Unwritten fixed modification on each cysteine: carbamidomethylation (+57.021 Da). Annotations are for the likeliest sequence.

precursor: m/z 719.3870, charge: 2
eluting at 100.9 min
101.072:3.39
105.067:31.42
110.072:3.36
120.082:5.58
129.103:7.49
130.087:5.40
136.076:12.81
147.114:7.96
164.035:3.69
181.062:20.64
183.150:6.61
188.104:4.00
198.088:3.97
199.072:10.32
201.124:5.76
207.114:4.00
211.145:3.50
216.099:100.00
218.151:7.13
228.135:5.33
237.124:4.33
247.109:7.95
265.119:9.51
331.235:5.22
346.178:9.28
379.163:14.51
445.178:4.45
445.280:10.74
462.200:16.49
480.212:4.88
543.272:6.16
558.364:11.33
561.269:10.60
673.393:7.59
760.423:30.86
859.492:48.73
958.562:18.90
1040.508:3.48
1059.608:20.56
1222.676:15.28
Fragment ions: {"y1+ +K": 147.114, "y2+ +A": 218.151, "y3+ +L": 331.235, "y4+ +N": 445.280, "y5+ +I": 558.364, "y6+ +D": 673.393, "y7+ +S": 760.423, "y8+ +V": 859.492, "y9+ +V": 958.562, "y10+ +T": 1059.608, "y11+ +Y": 1222.676, "b2+ +SQ": 216.099, "b3+ +Y": 379.163, "b4+ +T": 480.212, "y1-H2O+": 129.103, "y1-NH3+": 130.087, "y2-NH3+": 201.124, "b2-H2O+": 198.088, "b2-NH3+": 199.072, "b4-H2O+": 462.200, "b5-H2O+": 561.269, "a2+": 188.104, "int(IN)": 228.135, "int(YT-CO)": 237.124, "int(YT-H2O)": 247.109, "int(YT)": 265.119, "Q immonium": 101.072, "Y immonium": 136.076}
Potential peptides:
1. SQYTVVSDINLAK | 99%
Chemical formula: C63H104N16O22
Precursor error: +5.8 ppm
Cleavages seen: 11 of 12
Protein's organism: Homo sapiens

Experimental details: Biological source: Homo sapiens. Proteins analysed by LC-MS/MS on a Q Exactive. Experimental condition: method: Q Exactive, LC-MS/MS. Fragmentation: HCD.